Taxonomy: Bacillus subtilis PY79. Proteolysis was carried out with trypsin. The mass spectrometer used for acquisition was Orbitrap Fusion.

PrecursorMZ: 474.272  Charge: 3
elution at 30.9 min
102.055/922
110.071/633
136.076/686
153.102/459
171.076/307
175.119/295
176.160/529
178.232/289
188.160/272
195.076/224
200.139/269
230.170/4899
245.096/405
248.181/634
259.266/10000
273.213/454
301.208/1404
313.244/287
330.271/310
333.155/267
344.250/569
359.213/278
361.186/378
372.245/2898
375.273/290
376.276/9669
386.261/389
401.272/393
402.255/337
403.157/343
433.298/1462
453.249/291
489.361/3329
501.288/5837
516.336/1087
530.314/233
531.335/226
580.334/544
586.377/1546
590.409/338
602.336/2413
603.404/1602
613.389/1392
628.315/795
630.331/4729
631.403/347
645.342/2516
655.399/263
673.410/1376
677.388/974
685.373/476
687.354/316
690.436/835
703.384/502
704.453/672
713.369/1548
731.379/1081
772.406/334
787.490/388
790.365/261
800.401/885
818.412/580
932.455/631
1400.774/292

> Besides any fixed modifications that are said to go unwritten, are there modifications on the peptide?
Yes, it bears a TMT 6/10/11-plex tag on the N-terminus and a TMT 6/10/11-plex tag on K9.

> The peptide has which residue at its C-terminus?
Residue: lysine (K).

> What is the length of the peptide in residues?
It contains 9 residues.

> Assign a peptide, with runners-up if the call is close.
[TMT6plex]-AAEETSNLK[TMT6plex] [0.99]

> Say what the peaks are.
y1 376.276
b3 501.288
cleaved tag 230.170
b4 630.331
y2 489.361
b2 372.245
a4 602.336
y3 603.404
b5-H2O 713.369
y3-NH3 586.377
b1 301.208
y4-NH3 673.410
b5 731.379
imm E 102.055
b6-H2O 800.401
y4 690.436
b7 932.455
b6 818.412
a2 344.250
a5 703.384
a1 273.213

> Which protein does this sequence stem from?
Uncharacterized protein YhjR (yhjR, O07572), residues 111 to 119.